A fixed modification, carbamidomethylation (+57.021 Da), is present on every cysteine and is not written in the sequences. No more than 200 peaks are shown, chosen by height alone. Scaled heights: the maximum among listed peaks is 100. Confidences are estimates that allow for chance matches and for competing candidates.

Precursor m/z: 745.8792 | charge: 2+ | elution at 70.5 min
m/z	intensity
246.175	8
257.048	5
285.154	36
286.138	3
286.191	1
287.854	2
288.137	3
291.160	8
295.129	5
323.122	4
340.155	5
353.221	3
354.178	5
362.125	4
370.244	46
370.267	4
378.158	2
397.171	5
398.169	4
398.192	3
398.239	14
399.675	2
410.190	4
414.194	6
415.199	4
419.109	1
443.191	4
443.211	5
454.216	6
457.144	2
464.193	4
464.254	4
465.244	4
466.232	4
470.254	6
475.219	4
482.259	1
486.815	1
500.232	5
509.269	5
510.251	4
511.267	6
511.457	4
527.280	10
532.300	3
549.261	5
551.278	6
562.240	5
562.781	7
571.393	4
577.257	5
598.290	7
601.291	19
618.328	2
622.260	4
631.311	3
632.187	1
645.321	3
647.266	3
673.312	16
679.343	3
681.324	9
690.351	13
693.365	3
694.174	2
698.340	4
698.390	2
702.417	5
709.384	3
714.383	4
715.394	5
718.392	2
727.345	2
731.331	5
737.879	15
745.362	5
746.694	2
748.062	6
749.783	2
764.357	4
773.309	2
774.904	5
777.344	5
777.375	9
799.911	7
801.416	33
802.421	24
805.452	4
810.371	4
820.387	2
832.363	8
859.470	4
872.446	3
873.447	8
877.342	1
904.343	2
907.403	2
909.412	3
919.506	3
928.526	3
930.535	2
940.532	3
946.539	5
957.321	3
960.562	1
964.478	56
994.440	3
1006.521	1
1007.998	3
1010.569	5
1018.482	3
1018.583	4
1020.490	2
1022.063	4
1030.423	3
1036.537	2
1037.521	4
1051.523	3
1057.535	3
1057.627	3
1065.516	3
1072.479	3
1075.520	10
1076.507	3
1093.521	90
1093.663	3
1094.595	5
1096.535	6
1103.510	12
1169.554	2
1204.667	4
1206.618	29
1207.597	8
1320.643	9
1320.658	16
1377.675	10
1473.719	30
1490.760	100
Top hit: IGNIEYSLFYGSK
Estimated probability: 99%
Modified residues: none
Elemental formula: C70H103N15O21
Precursor mass error: -1.0 ppm
Share of listed intensity explained: 53%
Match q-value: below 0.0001
From protein: Cytochrome c-type biogenesis protein CcsB (SAMN05444388_11031, A0A1M5SLW5)
Residues: 337-349
Order not fixed by the main ion series: Y10-K13
Fragment assignments: 1490.76 precursor | 1093.52 y9 | 964.48 y8 | 370.24 a4 | 285.15 b3 | 801.42 y7 | 1206.62 y10 | 802.42 y7+i | 601.29 y5 | 673.31 b6-NH3 | 398.24 b4 | 690.35 b6 | 1075.52 y9-H2O | 527.28 b5 | 1377.68 y12 | 1320.64 y11 | 777.38 b7 | 873.45 b8-NH3 | 509.27 b5-H2O | 510.25 b5-NH3 | 714.38 y6 | 1037.52 b9 | 872.45 b8-H2O | 1076.51 y9-NH3 | 1020.49 b9-NH3

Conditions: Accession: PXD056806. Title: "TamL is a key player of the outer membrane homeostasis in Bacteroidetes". The sample material stems from Flavobacterium johnsoniae. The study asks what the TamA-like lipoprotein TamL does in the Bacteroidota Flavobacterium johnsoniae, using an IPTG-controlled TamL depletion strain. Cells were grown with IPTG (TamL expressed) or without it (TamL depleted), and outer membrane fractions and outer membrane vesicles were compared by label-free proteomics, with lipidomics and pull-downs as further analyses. The sample: medium: CYE medium. Digestion: trypsin. Spectra from timsTOF Pro.